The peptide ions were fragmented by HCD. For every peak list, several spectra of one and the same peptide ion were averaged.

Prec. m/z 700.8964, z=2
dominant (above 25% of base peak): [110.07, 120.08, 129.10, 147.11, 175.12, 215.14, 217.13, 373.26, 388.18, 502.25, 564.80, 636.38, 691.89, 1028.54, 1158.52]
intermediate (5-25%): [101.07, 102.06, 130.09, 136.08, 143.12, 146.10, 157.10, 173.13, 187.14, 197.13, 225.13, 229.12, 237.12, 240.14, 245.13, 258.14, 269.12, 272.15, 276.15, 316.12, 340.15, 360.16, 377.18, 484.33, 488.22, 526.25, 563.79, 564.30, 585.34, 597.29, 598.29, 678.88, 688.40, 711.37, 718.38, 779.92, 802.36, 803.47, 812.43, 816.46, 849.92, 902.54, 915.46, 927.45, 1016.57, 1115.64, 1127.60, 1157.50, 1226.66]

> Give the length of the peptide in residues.
12 residues long.

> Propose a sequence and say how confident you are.
ERVTVQSLDVVR (confidence 99%)

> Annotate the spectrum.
[(101.07, "immonium Q"), (102.06, "a1"), (175.12, "y1"), (269.12, "b2-NH3"), (373.26, "y3"), (564.30, "b10(2+)"), (585.34, "b5"), (636.38, "y11(2+)"), (688.40, "y6"), (691.89, "p-H2O(2+)"), (816.46, "y7"), (1016.57, "y9"), (1028.54, "b9"), (1115.64, "y10"), (1127.60, "b10"), (1226.66, "b11")]

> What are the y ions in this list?
y1, y3, y6, y7, y9, y10 and y11.

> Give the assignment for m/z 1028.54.
The peak at m/z 1028.54 comes from b9, that is, the first 9 residues (ERVTVQSLD), charge 1+.